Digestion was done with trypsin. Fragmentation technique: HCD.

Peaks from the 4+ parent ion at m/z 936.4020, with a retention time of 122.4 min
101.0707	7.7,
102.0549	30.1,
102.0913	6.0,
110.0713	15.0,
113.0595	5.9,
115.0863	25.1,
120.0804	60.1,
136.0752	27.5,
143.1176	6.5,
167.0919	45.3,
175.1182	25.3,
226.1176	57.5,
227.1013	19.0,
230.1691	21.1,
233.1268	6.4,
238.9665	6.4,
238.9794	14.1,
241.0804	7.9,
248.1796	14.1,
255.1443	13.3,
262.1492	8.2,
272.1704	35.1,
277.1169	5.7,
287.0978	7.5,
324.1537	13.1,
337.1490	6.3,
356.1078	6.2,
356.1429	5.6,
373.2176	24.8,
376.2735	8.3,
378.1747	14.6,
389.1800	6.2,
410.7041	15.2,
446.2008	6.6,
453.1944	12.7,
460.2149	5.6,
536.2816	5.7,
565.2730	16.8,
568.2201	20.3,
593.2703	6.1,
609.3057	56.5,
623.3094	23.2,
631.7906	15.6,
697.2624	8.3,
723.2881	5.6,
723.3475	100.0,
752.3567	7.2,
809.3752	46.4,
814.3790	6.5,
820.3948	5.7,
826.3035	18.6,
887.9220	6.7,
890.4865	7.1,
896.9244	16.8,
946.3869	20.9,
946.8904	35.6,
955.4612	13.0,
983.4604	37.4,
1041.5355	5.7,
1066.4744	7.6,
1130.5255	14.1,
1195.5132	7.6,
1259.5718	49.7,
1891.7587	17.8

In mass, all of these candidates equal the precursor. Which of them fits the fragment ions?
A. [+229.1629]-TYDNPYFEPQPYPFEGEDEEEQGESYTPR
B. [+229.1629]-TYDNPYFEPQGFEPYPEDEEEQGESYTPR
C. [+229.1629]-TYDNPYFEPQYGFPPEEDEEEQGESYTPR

Candidate C: [+229.1629]-TYDNPYFEPQYGFPPEEDEEEQGESYTPR.

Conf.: almost certain
Peak identities:
y1	175.1182
y2	272.1704
y3	373.2176
y4	536.2816
y5	623.3094
y6	752.3567
y7	809.3752
y9	1066.4744
y10	1195.5132
y16	1891.7587
y16(2+)	946.3869
b3	609.3057
b4	723.3475
b5	820.3948
b6	983.4604
b7	1130.5255
b8	1259.5718
y2-NH3	255.1443
y8-H2O(2+)	460.2149
a6	955.4612
internal PQ	226.1176
internal EP	227.1013
internal FE	277.1169
internal PPE	324.1537
internal PEE	356.1429
internal PQY	389.1800
internal PQYG	446.2008
internal PPEE	453.1944
internal PPEED	568.2201
internal PQYGF	593.2703
internal PPEEDE	697.2624
Q immonium	101.0707
E immonium	102.0549
F immonium	120.0804
Y immonium	136.0752
intact tag	230.1691
y16(2+) 13C	946.8904